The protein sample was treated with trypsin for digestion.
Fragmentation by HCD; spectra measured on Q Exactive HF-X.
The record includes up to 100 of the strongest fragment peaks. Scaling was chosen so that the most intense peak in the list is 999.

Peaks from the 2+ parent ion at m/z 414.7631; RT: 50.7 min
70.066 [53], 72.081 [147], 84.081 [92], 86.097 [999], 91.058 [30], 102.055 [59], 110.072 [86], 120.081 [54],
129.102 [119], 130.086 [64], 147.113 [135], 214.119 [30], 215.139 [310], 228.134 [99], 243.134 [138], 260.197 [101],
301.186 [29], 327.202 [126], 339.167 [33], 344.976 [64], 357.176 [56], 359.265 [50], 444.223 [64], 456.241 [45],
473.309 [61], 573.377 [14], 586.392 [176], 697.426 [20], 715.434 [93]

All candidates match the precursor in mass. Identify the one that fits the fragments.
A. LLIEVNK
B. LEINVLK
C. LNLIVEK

LEINVLK, candidate B.

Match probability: 0.99
Explained peaks: Imm-V = 72.08, Imm-K-NH3 = 84.08, Imm-L/I = 86.10, Imm-E = 102.06, y1-H2O = 129.10, y1-NH3 = 130.09, y1 = 147.11, internal NV = 214.12, a2 = 215.14, internal IN = 228.13, b2 = 243.13, y2 = 260.20, internal INV = 327.20, internal EIN-H2O = 339.17, internal EIN = 357.18, y3 = 359.27, y4 = 473.31, y5 = 586.39, y6-H2O = 697.43, y6 = 715.43